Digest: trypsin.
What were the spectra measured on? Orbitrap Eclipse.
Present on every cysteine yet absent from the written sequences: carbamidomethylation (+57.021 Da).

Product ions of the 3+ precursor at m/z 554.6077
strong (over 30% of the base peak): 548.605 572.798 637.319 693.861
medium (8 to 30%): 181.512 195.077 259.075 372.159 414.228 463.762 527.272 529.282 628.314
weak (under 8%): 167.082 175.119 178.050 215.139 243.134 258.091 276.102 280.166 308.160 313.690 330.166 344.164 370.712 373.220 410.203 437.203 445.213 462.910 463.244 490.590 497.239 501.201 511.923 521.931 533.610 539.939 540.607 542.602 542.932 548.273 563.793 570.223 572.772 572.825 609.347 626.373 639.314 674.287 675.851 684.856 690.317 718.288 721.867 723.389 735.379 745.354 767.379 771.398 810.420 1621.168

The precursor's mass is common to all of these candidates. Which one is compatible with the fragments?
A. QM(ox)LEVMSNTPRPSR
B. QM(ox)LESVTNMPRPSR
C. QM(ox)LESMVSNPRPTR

C, namely QM(ox)LESMVSNPRPTR.

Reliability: 0.99
Matched peaks: 548.605 = p-H2O+++ | 572.798 = y10++ | 693.861 = y12++ | 637.319 = y11++ | 529.282 = y9++ | 259.075 = b2-NH3 | 463.762 = y8++ | 372.159 = b3-NH3 | 628.314 = y11-H2O++ | 414.228 = y7++ | 243.134 = internal LE | 501.201 = b4-NH3 | 175.119 = y1 | 609.347 = y5-NH3 | 767.379 = y13++ | 276.102 = b2 | 735.379 = y13-CH4SO++ | 313.690 = y5++ | 684.856 = y12-H2O++ | 330.166 = internal LES | 563.793 = y10-H2O++ | 370.712 = y6++ | 215.139 = internal LE-CO | 626.373 = y5 | 810.420 = y7-NH3 | 258.091 = b2-H2O | 373.220 = y3 | 462.910 = y12+++ | 723.389 = y6-NH3 | 718.288 = b6-H2O | 511.923 = y13+++